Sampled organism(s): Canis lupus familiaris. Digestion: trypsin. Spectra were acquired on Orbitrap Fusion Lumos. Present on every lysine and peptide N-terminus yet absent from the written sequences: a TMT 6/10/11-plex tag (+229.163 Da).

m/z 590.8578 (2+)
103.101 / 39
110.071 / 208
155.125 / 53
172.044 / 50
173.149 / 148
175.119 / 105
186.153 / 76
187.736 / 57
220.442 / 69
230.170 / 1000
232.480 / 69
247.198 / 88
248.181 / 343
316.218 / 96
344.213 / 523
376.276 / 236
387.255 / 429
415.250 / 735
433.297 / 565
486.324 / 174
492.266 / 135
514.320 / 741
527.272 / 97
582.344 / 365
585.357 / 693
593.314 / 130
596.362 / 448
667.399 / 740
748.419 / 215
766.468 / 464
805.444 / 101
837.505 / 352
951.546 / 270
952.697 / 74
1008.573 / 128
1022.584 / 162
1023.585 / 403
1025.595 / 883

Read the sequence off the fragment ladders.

The precursor sits at m/z 590.8578 with charge 2+, so the neutral mass is 1179.701 Da.

y ions, from the C-terminus, starting at water plus a proton (19.018):
y1 376.276: +357.258 = K(+229.16)
y2 433.297: +57.021 = G
y3 596.362: +163.065 = Y
y4 667.399: +71.037 = A
y5 766.468: +99.069 = V
y6 837.505: +71.037 = A
MH+ minus the last y ion: 343.20 = N with the terminal +229.16

b series | from N-terminus | start H+ (1.007):
b1 344.213: +343.206 = N with the terminal +229.16
b2 415.250: +71.037 = A
b3 514.320: +99.070 = V
b4 585.357: +71.037 = A
b5 748.419: +163.062 = Y
b6 805.444: +57.025 = G
Remaining mass between the last b ion and MH+ - H2O: 357.25 = K(+229.16)

The spectrum is assigned to NAVAYGK, calculated mass 1179.702 Da.

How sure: 0.99
Peak assignments:
| m/z | ion |
|---|---|
| 230.170 | tag ion |
| 316.218 | a1 |
| 344.213 | b1 |
| 376.276 | y1 |
| 387.255 | a2 |
| 415.250 | b2 |
| 433.297 | y2 |
| 486.324 | a3 |
| 514.320 | b3 |
| 582.344 | precursor-NH3++ |
| 585.357 | b4 |
| 596.362 | y3 |
| 667.399 | y4 |
| 748.419 | b5 |
| 766.468 | y5 |
| 805.444 | b6 |
| 837.505 | y6 |